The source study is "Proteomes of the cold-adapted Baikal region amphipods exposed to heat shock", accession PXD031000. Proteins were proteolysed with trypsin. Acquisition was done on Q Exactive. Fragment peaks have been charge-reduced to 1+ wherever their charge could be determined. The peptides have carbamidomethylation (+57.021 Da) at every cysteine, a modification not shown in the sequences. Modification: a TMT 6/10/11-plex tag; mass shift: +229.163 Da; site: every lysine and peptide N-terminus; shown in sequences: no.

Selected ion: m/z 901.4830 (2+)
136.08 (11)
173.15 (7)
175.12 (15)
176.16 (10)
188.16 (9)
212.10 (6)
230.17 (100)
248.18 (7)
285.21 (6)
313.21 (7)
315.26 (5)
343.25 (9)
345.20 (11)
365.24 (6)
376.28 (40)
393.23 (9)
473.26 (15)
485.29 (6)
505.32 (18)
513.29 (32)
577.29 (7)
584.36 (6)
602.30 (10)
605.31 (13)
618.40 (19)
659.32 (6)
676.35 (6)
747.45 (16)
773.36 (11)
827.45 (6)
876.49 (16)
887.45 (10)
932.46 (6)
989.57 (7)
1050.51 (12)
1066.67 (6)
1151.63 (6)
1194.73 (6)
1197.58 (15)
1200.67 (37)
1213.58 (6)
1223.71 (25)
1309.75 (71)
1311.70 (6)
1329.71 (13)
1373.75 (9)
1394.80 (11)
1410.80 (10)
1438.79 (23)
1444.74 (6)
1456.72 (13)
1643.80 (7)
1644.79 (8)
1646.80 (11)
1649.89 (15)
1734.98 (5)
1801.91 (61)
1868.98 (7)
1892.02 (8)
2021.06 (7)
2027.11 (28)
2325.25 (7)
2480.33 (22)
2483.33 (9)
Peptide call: QDEPNIEELEK (almost certain)
Elemental formula: C72[13C]8H130N16[15N]2O28 | Calculated monoisotopic mass: 1800.9511 Da | Intensity explained: 32% | Bonds covered: 9 of 10 | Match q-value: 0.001 | Order not fixed by the main ion series: P4-N5
Ions assigned: y1 (376.28); y2 (505.32); y3 (618.40); y4 (747.45); y5 (876.49); y6 (989.57); y8 (1200.67); y9 (1329.71); y10 (1444.74); b2 (473.26); b3 (602.30); y9-H2O (1311.70); tag ion (230.17)